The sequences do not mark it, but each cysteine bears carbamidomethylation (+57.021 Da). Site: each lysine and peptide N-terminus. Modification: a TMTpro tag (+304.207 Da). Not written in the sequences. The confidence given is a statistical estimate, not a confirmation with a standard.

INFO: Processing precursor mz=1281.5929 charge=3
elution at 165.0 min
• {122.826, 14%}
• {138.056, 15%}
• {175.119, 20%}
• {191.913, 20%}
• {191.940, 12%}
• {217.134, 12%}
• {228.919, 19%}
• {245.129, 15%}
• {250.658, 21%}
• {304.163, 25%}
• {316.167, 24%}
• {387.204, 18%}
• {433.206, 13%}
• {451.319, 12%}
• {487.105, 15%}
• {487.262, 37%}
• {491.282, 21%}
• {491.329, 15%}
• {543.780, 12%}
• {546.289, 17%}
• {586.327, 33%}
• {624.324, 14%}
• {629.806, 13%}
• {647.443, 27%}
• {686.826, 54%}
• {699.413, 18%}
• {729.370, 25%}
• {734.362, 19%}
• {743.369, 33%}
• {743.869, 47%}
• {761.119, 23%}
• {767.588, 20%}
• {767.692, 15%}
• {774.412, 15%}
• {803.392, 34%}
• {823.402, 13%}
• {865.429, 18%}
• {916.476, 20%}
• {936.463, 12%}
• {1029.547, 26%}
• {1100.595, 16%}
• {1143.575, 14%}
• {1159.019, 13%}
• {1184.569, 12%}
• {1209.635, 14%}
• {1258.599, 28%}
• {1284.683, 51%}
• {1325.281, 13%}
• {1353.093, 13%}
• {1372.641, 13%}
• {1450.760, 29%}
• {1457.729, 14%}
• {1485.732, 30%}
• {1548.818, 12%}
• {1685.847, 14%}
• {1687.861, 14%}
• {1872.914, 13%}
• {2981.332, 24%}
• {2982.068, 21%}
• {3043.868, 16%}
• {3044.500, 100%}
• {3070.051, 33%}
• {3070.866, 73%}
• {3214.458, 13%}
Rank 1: SGHLGSGEGGNGGLPFAACS(+79.97)PPS(+79.97)PSALIQELEER (confidence 0.90)
Chemical formula: C151[13C]7H251N43[15N]2O60P2S; Theoretical neutral mass: 3841.7344 Da; Explained intensity: 27%; Bond coverage: 13 of 33; From protein: Leucine zipper putative tumor suppressor 3 (Lzts3, A2AHG0); Taxon: Mus musculus; Precursor neutral mass: 3841.757 Da
Interpreted peaks: y(1) +R 175.119; y(2) +E 304.163; y(3) +E 433.206; y(4) +L 546.289; y(6) +QE 803.392; y(7) +I 916.476; y(9) +AL 1100.595; y(11) +PS 1284.683; y(14)++ +PPS(+79.97) 823.402; b(3) +SGH 586.327; b(4) +L 699.413; b(9)++ 543.780; b(10) +G 1143.575; y(13)-H3PO4 1450.760; y(14)-H3PO4++ 774.412; b(14)-NH3++ 734.362; internal-PFA 316.167; internal-PFAA 387.204

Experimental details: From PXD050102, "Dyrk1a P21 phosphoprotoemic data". Material from Mus musculus was analysed. The peptides come from proteins digested with trypsin. Instrument: Orbitrap Fusion (fragmentation by HCD).